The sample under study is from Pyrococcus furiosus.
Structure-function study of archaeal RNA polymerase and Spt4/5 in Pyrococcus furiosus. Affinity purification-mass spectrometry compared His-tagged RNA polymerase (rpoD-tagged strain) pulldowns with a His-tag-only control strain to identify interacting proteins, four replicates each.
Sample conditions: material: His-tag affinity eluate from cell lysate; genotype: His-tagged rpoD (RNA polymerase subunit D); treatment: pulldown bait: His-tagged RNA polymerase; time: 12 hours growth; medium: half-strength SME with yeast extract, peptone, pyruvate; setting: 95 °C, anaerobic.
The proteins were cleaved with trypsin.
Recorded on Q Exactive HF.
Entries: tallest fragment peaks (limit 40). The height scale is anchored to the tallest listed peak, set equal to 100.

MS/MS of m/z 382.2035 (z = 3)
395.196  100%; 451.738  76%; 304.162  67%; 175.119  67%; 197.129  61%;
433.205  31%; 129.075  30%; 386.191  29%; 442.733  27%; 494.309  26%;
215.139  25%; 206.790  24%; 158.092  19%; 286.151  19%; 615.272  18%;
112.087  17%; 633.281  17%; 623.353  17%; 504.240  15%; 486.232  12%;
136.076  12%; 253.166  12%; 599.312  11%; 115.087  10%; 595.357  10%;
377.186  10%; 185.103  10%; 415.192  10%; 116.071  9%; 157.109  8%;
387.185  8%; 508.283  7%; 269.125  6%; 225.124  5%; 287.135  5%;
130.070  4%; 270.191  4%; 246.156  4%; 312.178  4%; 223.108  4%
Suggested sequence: EIIREAEER
Confidence in the match: 0.99
Alternatives: none close
Chemical formula: C47H81N15O18 | Theoretical neutral mass: 1143.5884 Da | Precursor mass error: +0.2 ppm | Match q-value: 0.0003 | Precursor neutral mass: 1143.589 Da
Interpreted peaks: 175.119 [y1]; 304.162 [y2]; 433.205 [y3]; 504.240 [y4]; 633.281 [y5]; 395.196 [y6^2]; 451.738 [y7^2]; 508.283 [y8^2]; 157.109 [y1-H2O]; 158.092 [y1-NH3]; 286.151 [y2-H2O]; 287.135 [y2-NH3]; 415.192 [y3-H2O]; 486.232 [y4-H2O]; 615.272 [y5-H2O]; 386.191 [y6-H2O^2]; 442.733 [y7-H2O^2]; 225.124 [b2-H2O]; 494.309 [b4-H2O]; 623.353 [b5-H2O]; 312.178 [b5-H2O^2]; 215.139 [a2]; 270.191 [internal IR]; 112.087 [immonium R-NH3]